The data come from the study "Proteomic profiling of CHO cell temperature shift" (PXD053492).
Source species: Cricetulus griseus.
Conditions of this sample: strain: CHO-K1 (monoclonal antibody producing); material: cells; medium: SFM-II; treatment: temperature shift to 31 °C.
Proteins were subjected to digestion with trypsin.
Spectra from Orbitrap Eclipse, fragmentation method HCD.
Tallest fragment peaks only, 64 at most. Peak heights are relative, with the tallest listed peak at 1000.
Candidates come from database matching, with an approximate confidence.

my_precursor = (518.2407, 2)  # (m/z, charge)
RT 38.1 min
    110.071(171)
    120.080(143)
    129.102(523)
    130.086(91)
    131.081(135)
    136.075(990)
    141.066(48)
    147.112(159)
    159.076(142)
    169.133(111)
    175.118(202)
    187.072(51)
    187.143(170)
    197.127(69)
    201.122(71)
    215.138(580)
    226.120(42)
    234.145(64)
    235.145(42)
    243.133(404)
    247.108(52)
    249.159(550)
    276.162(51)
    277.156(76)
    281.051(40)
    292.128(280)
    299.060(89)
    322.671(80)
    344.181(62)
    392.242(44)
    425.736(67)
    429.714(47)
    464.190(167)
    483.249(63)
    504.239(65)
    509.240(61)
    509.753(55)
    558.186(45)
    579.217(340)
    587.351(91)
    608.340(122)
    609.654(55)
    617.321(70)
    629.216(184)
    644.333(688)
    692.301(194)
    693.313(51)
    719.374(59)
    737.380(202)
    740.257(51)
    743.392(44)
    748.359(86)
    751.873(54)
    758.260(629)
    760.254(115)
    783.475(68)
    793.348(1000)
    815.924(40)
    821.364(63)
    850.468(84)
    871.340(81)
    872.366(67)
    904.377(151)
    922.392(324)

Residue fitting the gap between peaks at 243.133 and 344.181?
gap=101.048; residue=threonine (T); residue mass=101.048

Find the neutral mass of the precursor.
Take the m/z, subtract 1.00728, multiply what remains by 2, and you get 1034.467 Da.

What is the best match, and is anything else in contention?
1) IETLDC[Carbamidomethyl]ER, 0.99

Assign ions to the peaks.
175.12,y1
215.14,a2
243.13,b2
344.18,b3
464.19,y3
509.24,p-H2O^2+
579.22,y4
692.30,y5
793.35,y6
904.38,y7-H2O
922.39,y7